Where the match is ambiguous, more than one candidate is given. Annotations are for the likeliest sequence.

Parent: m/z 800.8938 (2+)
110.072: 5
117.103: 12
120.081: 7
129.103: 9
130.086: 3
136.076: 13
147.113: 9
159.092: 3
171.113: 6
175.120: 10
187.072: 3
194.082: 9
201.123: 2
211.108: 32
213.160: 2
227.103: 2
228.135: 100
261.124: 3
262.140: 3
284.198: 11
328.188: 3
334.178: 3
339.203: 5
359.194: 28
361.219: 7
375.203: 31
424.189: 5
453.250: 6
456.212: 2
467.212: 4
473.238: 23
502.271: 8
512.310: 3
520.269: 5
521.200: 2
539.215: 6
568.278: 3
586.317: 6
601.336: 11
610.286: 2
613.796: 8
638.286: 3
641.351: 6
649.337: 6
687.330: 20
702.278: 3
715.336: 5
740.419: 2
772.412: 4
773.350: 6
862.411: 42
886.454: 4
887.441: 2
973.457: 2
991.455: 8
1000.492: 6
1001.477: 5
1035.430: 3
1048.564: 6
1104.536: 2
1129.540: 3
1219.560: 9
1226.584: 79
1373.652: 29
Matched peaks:
147.113 y1
262.140 y2
359.194 y3
473.238 y4
586.317 y5
1000.492 y8
1129.540 y9
1226.584 y10
613.796 y10^2+
1373.652 y11
687.330 y11^2+
228.135 b2
375.203 b3
129.103 y1-18
130.086 y1-17
456.212 y4-17
211.108 b2-17
227.103 internal-PE
120.081 imm F
159.092 imm W
Matches:
* VQFPENNWINPDK - confident
Elemental formula: C73H105N19O22
Monoisotopic mass: 1599.7682 Da
Backbone bonds with an ion: 9 of 12
Protein match: DnaJ homolog subfamily A member 2 (DNAJA2, O60884)
Protein positions: 335-347
Organism: Homo sapiens

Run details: In terms of species, the sample is from Homo sapiens. Ions fragmented via HCD.